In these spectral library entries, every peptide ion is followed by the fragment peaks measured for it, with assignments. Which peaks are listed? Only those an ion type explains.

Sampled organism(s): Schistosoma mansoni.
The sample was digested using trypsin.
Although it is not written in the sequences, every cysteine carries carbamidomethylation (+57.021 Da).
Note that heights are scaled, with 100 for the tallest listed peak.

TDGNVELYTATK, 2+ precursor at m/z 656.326
102.055;18%[E immonium] 129.102;54%[y1-H2O]
130.086;12%[y1-NH3] 136.076;11%[Y immonium]
145.097;5%[internal-TA-CO] 147.112;19%[y1]
173.056;6%[internal-DG] 173.092;5%[internal-TA]
189.087;25%[a2] 217.081;36%[b2]
230.150;4%[y2-H2O] 248.161;20%[y2]
256.093;6%[b3-H2O] 274.103;6%[b3]
287.099;11%[internal-DGN] 319.197;23%[y3]
370.135;5%[b4-H2O] 371.119;14%[b4-NH3]
388.146;15%[b4] 420.246;27%[y4]
470.189;5%[b5-NH3] 583.308;40%[y5]
599.232;4%[b6-NH3] 696.391;32%[y6]
807.426;10%[y7-H2O] 825.435;100%[y7]
924.503;19%[y8] 1095.564;23%[y10]
How sure: secure, 99%

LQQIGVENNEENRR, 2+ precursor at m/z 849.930
175.119;13%[y1] 214.156;4%[a2]
225.124;5%[b2-NH3] 242.150;23%[b2]
257.125;4%[internal-QQ] 353.183;2%[b3-NH3]
370.208;22%[b3] 428.238;2%[y3-NH3]
445.263;5%[y3] 455.298;1%[a4]
483.294;1%[b4] 557.280;2%[y4-NH3]
574.308;3%[y4] 639.386;1%[b6]
686.324;1%[y5-NH3] 703.344;1%[y5]
729.356;1%[y12²⁺] 800.364;4%[y6-NH3]
817.393;2%[y6] 914.402;8%[y7-NH3]
931.438;6%[y7] 1042.458;4%[y8-H2O]
1043.452;17%[y8-NH3] 1060.469;8%[y8]
1142.516;5%[y9-NH3] 1198.543;1%[y10-H2O]
1199.539;35%[y10-NH3] 1216.568;8%[y10]
1312.620;14%[y11-NH3] 1329.636;1%[y11]
1440.679;7%[y12-NH3] 1457.696;3%[y12]
1524.750;5%[b13] 1525.744;5%[b13+i]
1698.850;100%[prec]
How sure: secure, 99%

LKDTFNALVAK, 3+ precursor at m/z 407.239
86.097;100%[L/I immonium] 87.056;11%[N immonium]
88.040;4%[D immonium] 101.107;3%[K immonium]
120.081;73%[F immonium] 129.102;62%[y1-H2O]
130.086;25%[y1-NH3] 143.118;9%[internal-VA-CO]
147.113;44%[y1] 157.133;9%[internal-AL-CO]
158.092;6%[internal-NA-CO] 171.112;5%[internal-VA]
185.128;9%[internal-AL] 185.164;16%[internal-LV-CO]
186.087;4%[internal-NA] 189.087;4%[internal-DT-CO]
200.139;10%[y2-H2O] 201.123;9%[y2-NH3]
213.159;6%[internal-LV] 217.081;3%[internal-DT]
218.149;42%[y2] 242.186;3%[b2]
284.196;5%[internal-ALV] 299.171;9%[internal-NAL]
317.218;24%[y3] 430.300;10%[y4]
501.339;7%[y5] 615.381;4%[y6]
How sure: secure, 99%